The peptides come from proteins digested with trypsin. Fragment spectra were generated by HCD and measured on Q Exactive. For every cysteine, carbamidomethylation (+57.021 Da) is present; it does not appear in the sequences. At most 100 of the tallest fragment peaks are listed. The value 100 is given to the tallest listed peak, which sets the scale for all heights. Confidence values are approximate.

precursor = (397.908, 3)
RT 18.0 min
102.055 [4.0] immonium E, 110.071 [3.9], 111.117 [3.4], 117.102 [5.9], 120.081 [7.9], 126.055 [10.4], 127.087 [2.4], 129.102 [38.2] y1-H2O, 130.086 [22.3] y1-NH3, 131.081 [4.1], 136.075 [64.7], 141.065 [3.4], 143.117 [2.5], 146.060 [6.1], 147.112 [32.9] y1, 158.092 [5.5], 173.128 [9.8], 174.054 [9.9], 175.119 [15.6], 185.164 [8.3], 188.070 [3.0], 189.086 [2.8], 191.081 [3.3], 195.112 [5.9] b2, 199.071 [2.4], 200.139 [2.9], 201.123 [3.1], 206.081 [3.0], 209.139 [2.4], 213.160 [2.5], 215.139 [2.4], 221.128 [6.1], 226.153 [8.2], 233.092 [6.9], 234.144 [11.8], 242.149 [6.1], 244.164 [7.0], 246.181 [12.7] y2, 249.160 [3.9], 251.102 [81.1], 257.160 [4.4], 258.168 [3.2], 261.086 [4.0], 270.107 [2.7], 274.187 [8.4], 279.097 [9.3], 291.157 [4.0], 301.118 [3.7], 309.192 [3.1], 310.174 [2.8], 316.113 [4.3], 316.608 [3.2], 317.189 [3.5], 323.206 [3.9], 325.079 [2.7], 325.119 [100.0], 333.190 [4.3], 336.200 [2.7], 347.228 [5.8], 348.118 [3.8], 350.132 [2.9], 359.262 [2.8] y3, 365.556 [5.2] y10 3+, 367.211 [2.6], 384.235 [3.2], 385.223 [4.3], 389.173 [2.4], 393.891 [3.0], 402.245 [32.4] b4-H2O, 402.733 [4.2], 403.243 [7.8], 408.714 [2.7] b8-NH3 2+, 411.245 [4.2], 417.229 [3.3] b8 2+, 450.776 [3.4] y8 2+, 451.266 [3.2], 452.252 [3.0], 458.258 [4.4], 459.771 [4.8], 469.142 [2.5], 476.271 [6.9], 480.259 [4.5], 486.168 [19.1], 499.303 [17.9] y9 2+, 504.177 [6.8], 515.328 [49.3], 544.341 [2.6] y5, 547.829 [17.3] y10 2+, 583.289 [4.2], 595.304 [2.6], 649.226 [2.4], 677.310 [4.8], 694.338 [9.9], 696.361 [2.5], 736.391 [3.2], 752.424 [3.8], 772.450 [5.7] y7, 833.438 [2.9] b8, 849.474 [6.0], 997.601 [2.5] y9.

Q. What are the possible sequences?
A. {"PPPKVENAIVK": 0.99}